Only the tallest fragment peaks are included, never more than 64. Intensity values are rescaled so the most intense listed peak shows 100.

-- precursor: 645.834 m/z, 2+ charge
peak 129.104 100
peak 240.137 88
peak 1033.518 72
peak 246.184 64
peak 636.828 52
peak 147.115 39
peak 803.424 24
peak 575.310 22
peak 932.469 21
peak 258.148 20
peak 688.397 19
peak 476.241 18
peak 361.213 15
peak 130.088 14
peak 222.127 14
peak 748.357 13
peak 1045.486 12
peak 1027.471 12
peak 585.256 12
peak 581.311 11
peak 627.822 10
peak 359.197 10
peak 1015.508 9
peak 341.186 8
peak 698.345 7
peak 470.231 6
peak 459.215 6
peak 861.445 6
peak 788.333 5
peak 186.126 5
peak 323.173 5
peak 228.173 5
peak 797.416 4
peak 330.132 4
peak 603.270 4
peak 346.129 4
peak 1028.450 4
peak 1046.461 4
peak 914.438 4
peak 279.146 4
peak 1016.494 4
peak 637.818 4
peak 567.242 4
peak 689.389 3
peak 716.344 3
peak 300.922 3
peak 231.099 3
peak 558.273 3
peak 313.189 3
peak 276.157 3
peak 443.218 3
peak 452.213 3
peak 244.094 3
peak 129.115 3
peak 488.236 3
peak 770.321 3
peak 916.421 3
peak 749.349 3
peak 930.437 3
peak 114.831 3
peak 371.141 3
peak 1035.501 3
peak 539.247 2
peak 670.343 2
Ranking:
- EKTQ(deam)DFHTRK, 0.45
- KETQ(deam)DFHTRK, 0.30
The order of two neighbouring residues is in doubt.
Assigned peaks for the first candidate: 129.104 y1-H2O, 240.137 b2-H2O, 1033.518 y8, 636.828 parent-H2O^2, 147.115 y1, 803.424 y6, 932.469 y7, 258.148 b2, 688.397 y5, 130.088 y1-NH3, 585.256 b5-H2O, 581.311 y9^2, 359.197 b3, 1015.508 y8-H2O, 341.186 b3-H2O, 470.231 b4-H2O, 603.270 b5, 346.129 internal TQ(deam)D, 1016.494 y8-NH3, 231.099 internal TQ(deam), 129.115 R immonium, 488.236 b4

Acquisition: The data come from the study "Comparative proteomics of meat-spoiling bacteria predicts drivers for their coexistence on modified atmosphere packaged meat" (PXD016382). Experimental condition: material: bacterial cells; medium: meat simulation medium; time: exponential growth phase. The digestion used trypsin. MS/MS on Q Exactive HF-X, fragmentation by HCD.